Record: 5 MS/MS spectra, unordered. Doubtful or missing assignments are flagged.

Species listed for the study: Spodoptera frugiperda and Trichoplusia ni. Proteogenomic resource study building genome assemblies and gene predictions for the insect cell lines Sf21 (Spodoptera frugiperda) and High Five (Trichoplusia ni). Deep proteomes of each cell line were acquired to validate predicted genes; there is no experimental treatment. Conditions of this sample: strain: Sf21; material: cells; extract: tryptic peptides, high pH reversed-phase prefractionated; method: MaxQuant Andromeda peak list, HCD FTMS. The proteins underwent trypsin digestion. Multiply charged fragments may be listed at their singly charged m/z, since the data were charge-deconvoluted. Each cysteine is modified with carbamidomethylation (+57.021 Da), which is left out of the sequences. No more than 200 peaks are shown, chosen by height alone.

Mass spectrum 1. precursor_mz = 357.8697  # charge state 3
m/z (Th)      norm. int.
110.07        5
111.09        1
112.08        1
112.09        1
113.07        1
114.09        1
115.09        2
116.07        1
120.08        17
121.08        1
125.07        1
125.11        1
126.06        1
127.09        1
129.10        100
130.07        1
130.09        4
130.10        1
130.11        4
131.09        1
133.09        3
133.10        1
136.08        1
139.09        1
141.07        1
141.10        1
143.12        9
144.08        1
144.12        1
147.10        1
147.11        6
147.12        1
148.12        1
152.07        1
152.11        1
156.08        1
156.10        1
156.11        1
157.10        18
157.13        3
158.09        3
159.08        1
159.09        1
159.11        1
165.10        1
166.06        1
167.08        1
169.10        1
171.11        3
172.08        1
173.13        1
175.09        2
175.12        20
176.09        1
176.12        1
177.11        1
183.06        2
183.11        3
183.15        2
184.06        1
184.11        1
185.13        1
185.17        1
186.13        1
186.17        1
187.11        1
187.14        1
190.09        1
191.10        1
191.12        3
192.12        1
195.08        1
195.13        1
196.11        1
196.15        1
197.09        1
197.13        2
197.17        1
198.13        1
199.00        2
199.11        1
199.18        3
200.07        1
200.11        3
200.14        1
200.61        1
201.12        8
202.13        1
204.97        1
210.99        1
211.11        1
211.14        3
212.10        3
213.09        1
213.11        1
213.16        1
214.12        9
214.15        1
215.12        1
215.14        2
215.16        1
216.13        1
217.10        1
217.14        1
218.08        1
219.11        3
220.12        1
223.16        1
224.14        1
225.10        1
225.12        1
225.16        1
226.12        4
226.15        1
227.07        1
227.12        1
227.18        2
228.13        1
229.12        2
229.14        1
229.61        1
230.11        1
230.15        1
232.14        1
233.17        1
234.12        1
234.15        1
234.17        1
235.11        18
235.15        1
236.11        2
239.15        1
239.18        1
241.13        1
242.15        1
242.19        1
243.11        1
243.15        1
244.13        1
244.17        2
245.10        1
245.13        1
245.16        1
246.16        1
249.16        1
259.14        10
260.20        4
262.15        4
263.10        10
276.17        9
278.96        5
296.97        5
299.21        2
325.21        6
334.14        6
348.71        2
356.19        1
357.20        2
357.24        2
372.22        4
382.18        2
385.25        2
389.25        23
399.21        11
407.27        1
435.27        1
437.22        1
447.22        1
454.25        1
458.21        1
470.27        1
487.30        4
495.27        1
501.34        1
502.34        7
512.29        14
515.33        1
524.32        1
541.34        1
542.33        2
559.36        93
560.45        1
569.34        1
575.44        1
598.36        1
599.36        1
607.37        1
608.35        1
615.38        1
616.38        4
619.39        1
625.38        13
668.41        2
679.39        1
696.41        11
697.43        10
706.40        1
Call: IDFALIHSR
How sure: toss-up
Lower-ranked matches: IDFALLHSR, toss-up
The sequence fits with Ile and with Leu.
Assignments for the leading candidate: H immonium (110.07) | R-NH3 immonium (112.09) | F immonium (120.08) | F immonium 13C (121.08) | y1-NH3 (158.09) | y1-NH3 13C (159.09) | y1 (175.12) | y1 13C (176.12) | y3-H2O++ (191.10) | y3++ (200.11) | y3++ 13C (200.61) | a2 (201.12) | a2 13C (202.13) | b2-H2O (211.11) | b2 (229.12) | y2 (262.15) | int. DFA (334.14) | y6++ (348.71) | y3-NH3 (382.18) | y3 (399.21) | int. ALIH (435.27) | b4 (447.22) | y4-NH3 (495.27) | y4 (512.29) | y5-H2O (607.37) | y5-NH3 (608.35) | y5 (625.38) | y6-NH3 (679.39) | y6 (696.41)

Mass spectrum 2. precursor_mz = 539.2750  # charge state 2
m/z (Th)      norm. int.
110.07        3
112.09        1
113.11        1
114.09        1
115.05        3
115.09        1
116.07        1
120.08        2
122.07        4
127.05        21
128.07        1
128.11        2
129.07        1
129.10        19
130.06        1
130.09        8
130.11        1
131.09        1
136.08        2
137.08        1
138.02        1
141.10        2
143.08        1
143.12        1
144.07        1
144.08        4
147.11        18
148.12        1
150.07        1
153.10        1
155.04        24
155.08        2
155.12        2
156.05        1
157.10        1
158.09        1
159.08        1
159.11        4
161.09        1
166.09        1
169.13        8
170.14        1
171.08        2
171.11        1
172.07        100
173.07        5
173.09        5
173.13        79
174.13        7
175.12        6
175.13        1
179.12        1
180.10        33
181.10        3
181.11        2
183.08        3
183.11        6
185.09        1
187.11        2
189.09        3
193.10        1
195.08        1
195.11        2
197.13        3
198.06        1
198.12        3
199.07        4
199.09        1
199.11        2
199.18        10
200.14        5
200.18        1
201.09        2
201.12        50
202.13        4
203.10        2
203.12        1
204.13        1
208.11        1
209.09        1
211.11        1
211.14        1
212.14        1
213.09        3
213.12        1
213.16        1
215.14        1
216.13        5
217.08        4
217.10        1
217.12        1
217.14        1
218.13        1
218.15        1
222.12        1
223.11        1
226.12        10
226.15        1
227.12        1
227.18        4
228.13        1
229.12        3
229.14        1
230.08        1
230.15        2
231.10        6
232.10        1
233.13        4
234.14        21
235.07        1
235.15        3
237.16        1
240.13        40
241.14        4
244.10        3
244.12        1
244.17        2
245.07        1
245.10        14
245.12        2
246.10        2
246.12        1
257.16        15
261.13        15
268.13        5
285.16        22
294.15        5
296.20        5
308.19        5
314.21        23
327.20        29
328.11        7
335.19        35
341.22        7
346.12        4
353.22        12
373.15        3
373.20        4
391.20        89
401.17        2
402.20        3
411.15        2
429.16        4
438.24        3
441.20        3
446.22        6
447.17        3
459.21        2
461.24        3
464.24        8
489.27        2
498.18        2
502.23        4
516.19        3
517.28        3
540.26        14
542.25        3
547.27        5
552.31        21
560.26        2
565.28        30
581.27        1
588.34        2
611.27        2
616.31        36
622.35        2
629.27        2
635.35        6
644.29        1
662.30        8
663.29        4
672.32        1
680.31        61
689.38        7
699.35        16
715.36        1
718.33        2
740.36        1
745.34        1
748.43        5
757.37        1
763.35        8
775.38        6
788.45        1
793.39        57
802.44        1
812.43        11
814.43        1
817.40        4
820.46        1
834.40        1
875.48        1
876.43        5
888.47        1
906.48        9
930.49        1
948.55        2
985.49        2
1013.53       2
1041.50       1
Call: GNILDTETSK
How sure: near certain
PTMs: none
Precursor error: +0.4 ppm
Bond coverage: 8 of 9
Order not shown by the fragments: G1-N2
Assignments: y1-H2O (129.10) | y1-NH3 (130.09) | y1-H2O 13C (130.11) | y1-NH3 13C (131.09) | a2 (144.08) | y1 (147.11) | y1 13C (148.12) | b2-NH3 (155.04) | b2-NH3 13C (156.05) | b2 (172.07) | b2 13C (173.07) | y2-H2O (216.13) | y2-NH3 (217.12) | y2 (234.14) | a3 (257.16) | b3-NH3 (268.13) | b3 (285.16) | int. DTE-H2O (328.11) | y3 (335.19) | int. NIL (341.22) | int. DTE (346.12) | y4-H2O (446.22) | int. DTET (447.17) | int. LDTE (459.21) | y4 (464.24) | y5-H2O (547.27) | y5 (565.28) | y6-H2O (662.30) | y6-NH3 (663.29) | y6 (680.31) | y7-H2O (775.38) | y7 (793.39) | y8-H2O (888.47) | y8 (906.48)

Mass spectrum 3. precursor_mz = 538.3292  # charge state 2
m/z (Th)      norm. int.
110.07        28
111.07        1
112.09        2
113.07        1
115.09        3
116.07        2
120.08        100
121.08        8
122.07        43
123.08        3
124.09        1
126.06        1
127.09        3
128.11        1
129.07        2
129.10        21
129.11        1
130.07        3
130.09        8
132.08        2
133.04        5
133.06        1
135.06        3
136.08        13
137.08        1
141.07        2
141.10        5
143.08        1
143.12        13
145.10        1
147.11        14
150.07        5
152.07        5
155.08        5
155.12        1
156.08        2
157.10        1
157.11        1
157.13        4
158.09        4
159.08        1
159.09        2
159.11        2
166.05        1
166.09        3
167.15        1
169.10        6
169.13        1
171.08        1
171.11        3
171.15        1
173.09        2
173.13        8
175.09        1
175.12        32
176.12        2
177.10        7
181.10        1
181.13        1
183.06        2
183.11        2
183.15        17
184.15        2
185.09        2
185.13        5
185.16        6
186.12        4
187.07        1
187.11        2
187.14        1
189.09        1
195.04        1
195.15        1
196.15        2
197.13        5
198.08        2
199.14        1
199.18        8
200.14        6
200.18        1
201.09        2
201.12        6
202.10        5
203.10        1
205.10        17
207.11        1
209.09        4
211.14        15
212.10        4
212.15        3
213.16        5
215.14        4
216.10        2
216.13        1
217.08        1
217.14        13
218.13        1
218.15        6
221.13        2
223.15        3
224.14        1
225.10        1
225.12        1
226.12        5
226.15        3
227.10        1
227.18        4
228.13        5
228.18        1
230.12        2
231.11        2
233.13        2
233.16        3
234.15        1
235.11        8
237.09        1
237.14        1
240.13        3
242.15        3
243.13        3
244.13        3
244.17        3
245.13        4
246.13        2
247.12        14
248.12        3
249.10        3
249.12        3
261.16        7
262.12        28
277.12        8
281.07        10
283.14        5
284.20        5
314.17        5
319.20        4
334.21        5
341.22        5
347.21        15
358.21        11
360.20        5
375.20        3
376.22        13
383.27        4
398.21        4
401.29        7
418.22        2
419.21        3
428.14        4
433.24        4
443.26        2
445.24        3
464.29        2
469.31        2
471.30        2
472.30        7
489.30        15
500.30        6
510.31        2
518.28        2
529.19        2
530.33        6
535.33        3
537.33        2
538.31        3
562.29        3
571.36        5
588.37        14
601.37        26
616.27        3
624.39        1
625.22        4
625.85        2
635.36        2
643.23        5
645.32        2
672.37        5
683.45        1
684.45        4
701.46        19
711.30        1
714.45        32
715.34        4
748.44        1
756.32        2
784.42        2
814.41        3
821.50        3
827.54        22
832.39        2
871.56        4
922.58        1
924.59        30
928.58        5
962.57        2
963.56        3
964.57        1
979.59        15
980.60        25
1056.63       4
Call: FGGIIVLGTAK
How sure: near certain
PTMs: none
Precursor error: +0.1 ppm
Bond coverage: 10 of 10
Order not shown by the fragments: none
Assignments: F immonium (120.08) | F immonium 13C (121.08) | y1-H2O (129.10) | y1-NH3 (130.09) | y1 (147.11) | a2 (177.10) | y2-H2O (200.14) | y2-NH3 (201.12) | b2 (205.10) | int. GTA-H2O (212.10) | y2 (218.15) | int. GGI (228.13) | int. GTA (230.12) | b3 (262.12) | int. GII (284.20) | y3 (319.20) | int. GGII (341.22) | a4 (347.21) | y4-H2O (358.21) | b4 (375.20) | y4 (376.22) | int. GIIV (383.27) | y5 (489.30) | y6 (588.37) | y7 (701.46) | y9 (871.56) | y10 (928.58)

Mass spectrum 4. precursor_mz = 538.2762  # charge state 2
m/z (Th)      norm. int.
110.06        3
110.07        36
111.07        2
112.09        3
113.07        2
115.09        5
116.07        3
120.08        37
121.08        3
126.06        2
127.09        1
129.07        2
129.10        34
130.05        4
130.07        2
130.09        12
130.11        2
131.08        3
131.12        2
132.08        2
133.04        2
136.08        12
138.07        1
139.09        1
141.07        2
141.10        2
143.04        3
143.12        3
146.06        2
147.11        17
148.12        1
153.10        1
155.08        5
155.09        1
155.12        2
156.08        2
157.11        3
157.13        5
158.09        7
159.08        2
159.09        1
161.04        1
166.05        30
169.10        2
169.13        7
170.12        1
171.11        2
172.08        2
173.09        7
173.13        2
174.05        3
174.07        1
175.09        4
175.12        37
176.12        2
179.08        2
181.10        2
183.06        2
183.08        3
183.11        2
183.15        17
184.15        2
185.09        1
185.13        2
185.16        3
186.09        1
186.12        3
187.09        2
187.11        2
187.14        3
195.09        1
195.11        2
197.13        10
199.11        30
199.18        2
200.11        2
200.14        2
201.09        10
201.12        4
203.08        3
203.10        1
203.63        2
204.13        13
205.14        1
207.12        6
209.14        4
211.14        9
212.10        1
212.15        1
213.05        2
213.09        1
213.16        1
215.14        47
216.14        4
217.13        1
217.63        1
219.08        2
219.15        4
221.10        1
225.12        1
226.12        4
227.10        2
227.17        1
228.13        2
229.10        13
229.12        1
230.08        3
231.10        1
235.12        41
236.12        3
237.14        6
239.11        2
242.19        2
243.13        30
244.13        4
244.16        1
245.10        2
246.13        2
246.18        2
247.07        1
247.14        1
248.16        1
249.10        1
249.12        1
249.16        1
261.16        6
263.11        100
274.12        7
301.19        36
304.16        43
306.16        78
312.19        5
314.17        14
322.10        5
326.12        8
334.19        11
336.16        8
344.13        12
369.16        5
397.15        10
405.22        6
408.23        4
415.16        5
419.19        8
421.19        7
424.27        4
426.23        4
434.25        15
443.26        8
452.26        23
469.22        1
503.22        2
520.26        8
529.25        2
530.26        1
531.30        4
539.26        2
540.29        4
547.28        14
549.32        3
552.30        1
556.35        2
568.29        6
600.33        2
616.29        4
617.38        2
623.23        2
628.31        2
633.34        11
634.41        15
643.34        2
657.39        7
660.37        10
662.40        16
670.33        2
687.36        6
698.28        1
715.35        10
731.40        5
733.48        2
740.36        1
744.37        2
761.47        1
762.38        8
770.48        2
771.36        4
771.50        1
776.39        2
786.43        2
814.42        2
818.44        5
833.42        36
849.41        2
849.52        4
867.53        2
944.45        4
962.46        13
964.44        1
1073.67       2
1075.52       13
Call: IEAELVDMR
How sure: near certain
PTMs: none
Precursor error: -0.1 ppm
Bond coverage: 8 of 8
Order not shown by the fragments: none
Assignments: R-NH3 immonium (112.09) | y1-H2O (157.11) | y1-NH3 (158.09) | y1 (175.12) | y1 13C (176.12) | a2 (215.14) | a2 13C (216.14) | b2-H2O (225.12) | b2 (243.13) | y2 (306.16) | b3 (314.17) | y3 (421.19) | y4-NH3 (503.22) | y4 (520.26) | y5 (633.34) | y6-H2O (744.37) | y6 (762.38) | y7 (833.42) | y8-H2O (944.45) | y8 (962.46)

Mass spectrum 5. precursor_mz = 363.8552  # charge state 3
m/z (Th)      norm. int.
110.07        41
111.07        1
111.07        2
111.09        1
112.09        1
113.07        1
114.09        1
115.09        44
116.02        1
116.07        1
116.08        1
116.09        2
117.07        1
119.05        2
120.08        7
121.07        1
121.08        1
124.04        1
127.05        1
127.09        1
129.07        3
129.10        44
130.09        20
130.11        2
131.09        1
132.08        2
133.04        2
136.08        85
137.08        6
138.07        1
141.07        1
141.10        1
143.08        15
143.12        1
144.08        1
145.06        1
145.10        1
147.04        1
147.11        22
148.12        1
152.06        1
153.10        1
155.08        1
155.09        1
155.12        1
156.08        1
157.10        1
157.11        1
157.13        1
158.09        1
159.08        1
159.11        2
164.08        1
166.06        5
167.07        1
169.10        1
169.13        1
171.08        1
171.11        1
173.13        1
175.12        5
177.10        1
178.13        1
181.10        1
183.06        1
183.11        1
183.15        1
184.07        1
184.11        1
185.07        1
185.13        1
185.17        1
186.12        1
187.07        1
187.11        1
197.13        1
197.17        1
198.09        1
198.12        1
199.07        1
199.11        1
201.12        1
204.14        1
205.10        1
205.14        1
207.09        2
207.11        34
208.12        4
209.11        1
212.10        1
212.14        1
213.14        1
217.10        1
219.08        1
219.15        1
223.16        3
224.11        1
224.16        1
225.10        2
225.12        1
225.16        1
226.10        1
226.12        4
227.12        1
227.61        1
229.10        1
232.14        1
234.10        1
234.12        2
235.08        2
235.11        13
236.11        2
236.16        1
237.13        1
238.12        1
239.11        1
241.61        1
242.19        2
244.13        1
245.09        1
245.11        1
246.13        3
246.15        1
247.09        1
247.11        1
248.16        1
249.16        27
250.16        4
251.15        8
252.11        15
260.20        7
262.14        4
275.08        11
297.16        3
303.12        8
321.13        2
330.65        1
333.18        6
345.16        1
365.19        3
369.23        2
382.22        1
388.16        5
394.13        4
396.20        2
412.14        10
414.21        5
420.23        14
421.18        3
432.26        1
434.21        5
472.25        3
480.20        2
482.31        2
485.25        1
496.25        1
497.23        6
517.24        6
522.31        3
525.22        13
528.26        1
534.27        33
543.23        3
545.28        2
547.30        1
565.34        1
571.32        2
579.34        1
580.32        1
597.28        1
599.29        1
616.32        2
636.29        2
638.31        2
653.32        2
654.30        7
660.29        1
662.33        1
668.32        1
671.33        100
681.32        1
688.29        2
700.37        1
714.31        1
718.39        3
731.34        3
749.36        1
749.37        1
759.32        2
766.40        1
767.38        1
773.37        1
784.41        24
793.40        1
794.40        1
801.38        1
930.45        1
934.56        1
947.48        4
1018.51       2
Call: AAYIHNCLK
How sure: near certain
PTMs: only the fixed ones
Precursor error: +0.1 ppm
Bond coverage: 8 of 8
Order not shown by the fragments: none
Assignments: H immonium (110.07) | H immonium 13C (111.07) | a2 (115.09) | y1-H2O (129.10) | y1-NH3 (130.09) | y1-H2O 13C (130.11) | y1-NH3 13C (131.09) | C(cam) immonium (133.04) | Y immonium (136.08) | Y immonium 13C (137.08) | b2 (143.08) | b2 13C (144.08) | y1 (147.11) | y1 13C (148.12) | int. AY-CO (207.11) | int. AY-CO 13C (208.12) | int. IH-CO (223.16) | int. HN-CO (224.11) | int. IH-CO 13C (224.16) | int. HN-CO 13C (225.12) | int. AY (235.11) | int. AY 13C (236.11) | y2-H2O (242.19) | int. NC-CO (247.09) | int. IH (251.15) | int. HN (252.11) | y2 (260.20) | int. NC (275.08) | int. IHN (365.19) | int. NCL (388.16) | int. HNC (412.14) | int. YIH (414.21) | y3 (420.23) | int. AYIH (485.25) | y4-NH3 (517.24) | int. IHNC (525.22) | int. YIHN (528.26) | y4 (534.27) | y5-NH3 (654.30) | y5 (671.33) | y6-NH3 (767.38) | y6 (784.41) | y7-NH3 (930.45) | y7 (947.48) | y8 (1018.51)